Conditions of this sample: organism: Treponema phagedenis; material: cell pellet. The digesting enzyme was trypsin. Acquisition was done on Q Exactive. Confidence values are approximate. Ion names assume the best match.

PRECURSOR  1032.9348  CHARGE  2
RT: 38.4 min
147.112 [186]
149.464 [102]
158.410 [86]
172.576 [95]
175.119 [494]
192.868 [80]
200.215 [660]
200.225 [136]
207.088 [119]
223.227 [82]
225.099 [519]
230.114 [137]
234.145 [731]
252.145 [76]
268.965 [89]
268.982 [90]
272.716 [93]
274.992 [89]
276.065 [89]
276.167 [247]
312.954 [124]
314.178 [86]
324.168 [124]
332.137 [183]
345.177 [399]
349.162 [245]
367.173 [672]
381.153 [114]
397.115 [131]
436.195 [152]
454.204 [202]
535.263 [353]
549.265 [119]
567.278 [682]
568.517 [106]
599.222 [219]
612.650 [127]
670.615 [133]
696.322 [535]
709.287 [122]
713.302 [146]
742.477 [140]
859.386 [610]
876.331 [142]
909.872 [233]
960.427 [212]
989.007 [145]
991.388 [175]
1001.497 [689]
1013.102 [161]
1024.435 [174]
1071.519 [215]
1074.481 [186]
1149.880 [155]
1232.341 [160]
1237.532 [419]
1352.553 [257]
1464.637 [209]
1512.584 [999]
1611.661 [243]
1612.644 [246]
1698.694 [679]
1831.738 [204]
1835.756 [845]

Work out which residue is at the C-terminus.
K = lysine.

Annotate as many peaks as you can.
147.112	y1 +K
234.145	y2 +S
567.278	y5 +GFE
696.322	y6 +E
859.386	y7 +Y
960.427	y8 +T
1074.481	y9 +N
1237.532	y10 +Y
1352.553	y11 +D
1512.584	y12 +C(+57.02)
1611.661	y13 +V
1698.694	y14 +S
1835.756	y15 +H
230.114	b2 +TQ
367.173	b3 +H
454.204	b4 +S
713.302	b6 +VC(+57.02)
991.388	b8 +DY
1831.738	b15
345.177	y3-18
549.265	y5-18
909.872	y15-17^2
349.162	b3-18
436.195	b4-18
535.263	b5-18
1024.435	precursor-17^2
207.088	internal HS-18
225.099	internal HS
276.065	internal C(+57.02)D
324.168	internal HSV

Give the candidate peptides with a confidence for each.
{"TQHSVC(+57.02)DYNTYEGFESK": "confident, 99%"}

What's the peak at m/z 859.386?
m/z 859.386 represents y7, namely the last 7 residues (YEGFESK), charge 1+.

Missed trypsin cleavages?
None were missed.

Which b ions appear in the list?
b2, b3, b4, b6, b8 and b15.